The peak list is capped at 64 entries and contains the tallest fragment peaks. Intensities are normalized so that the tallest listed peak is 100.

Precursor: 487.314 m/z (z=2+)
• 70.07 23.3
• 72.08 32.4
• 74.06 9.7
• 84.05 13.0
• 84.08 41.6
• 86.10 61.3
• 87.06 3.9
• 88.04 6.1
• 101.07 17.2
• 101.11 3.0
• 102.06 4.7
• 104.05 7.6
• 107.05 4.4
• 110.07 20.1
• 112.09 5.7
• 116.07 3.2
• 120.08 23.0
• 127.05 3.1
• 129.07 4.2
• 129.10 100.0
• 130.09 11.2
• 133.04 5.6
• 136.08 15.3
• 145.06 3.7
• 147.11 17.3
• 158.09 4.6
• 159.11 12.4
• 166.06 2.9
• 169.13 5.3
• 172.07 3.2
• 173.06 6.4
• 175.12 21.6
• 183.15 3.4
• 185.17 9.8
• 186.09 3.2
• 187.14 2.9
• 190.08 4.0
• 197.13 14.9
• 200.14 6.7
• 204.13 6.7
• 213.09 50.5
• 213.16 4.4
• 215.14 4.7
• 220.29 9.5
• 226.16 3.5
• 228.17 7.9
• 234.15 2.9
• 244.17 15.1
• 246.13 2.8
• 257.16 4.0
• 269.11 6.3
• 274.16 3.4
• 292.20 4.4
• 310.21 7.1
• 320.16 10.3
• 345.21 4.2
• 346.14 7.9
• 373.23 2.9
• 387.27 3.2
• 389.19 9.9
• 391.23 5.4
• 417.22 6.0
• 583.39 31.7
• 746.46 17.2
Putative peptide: VKYPVIVR
Chance of being right: 85%
PTMs: none | Intensity explained: 38% | Protein match: Carbamoyl phosphate synthase arginine-specific large chain (CPA2, P03965) | Residues: 183-190 | Organism: Saccharomyces cerevisiae | Residues whose order the peaks leave open: V1-K2, P4-V5, I6-V7
What each peak is: imm. P 70.07 | imm. V 72.08 | imm. K-NH3 84.08 | imm. L/I 86.10 | imm. K 101.11 | imm. R-NH3 112.09 | imm. Y 136.08 | y1-NH3 158.09 | y1 175.12 | b2 228.17 | y2-NH3 257.16 | y5(2+) 292.20 | int. PVI 310.21 | b3-H2O 373.23 | y3 387.27 | b3 391.23 | y5 583.39 | y6 746.46

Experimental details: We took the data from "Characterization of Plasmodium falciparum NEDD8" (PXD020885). The sample is from Saccharomyces cerevisiae. Sample conditions: strain: BY4741; material: anti-HA immunoprecipitate of cell lysate; genotype: rub1 deletion expressing HA-tagged P. falciparum NEDD8; treatment: anti-HA immunoprecipitation; medium: YPD; extract: in-gel tryptic digest. Proteins were cut into peptides with trypsin. Acquisition: HCD on Q Exactive HF.